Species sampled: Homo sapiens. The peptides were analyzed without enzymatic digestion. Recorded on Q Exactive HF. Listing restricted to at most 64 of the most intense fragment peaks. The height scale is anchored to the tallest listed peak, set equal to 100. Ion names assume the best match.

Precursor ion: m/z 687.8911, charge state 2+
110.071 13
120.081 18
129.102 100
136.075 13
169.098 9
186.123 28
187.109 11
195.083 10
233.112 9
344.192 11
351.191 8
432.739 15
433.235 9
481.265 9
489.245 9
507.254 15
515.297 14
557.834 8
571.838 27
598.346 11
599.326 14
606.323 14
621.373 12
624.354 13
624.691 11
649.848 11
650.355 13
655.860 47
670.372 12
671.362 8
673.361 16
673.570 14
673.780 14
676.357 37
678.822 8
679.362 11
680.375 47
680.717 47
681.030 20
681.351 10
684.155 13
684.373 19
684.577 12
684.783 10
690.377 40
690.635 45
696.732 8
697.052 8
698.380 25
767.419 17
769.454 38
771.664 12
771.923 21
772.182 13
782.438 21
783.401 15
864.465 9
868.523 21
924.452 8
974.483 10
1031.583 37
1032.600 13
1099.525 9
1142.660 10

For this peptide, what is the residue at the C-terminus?
Aspartate (D).

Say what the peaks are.
136.075 immonium Y | 233.112 y2 | 344.192 b4 | 489.245 b5-H2O | 507.254 b5 | 515.297 b10^2 | 571.838 b11^2 | 606.323 b6 | 621.373 b12^2 | 769.454 y7 | 868.523 y8 | 1031.583 y9 | 1142.660 b11

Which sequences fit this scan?
TGGKYVPRAVLVD
Probability: 99%

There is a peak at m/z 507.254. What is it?
For m/z 507.254, the assignment is b5: the first 5 residues (TGGKY), charge 1+.